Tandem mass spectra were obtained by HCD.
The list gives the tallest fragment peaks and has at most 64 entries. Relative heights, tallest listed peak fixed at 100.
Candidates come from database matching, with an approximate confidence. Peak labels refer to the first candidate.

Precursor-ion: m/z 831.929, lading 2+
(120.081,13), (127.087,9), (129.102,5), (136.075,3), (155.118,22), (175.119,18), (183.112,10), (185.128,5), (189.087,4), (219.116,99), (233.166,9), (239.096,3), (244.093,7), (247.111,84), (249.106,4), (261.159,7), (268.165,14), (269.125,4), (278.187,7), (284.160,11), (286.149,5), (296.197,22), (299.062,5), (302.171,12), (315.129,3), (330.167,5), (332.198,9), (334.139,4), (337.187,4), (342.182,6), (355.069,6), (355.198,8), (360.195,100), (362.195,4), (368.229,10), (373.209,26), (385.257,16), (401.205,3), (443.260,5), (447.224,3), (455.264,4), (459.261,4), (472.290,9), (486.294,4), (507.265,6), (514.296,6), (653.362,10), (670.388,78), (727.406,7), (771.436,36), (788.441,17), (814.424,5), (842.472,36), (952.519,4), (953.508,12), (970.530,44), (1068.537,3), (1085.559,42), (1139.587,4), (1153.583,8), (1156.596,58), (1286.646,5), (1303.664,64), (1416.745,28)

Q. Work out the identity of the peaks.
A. 360.195 (b3); 219.116 (a2); 247.111 (b2); 670.388 (y6); 1303.664 (y12); 1156.596 (y11); 970.530 (y9); 1085.559 (y10); 842.472 (y8); 771.436 (y7); 1416.745 (y13); 296.197 (b3-CH4SO); 175.119 (y1); 385.257 (y3); 120.081 (Imm-F); 953.508 (y9-NH3); 368.229 (y3-NH3); 653.362 (y6-NH3); 183.112 (b2-CH4SO); 332.198 (a3); 472.290 (y4); 233.166 (internal-LF-CO); 261.159 (internal-LF); 244.093 (internal-DQ); 342.182 (b3-H2O); 507.265 (b4); 1286.646 (y12-NH3); 952.519 (y9-H2O); 334.139 (internal-FAD); 455.264 (y4-NH3); 189.087 (internal-TS); 315.129 (internal-ADQ); 1068.537 (y10-NH3); 447.224 (internal-LFAD)

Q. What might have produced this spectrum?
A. M(ox)VLFADQATPTSPIR
Confidence in the match: confident, 99%

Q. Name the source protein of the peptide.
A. Filamin-A (FLNA, P21333), residues 849 to 863.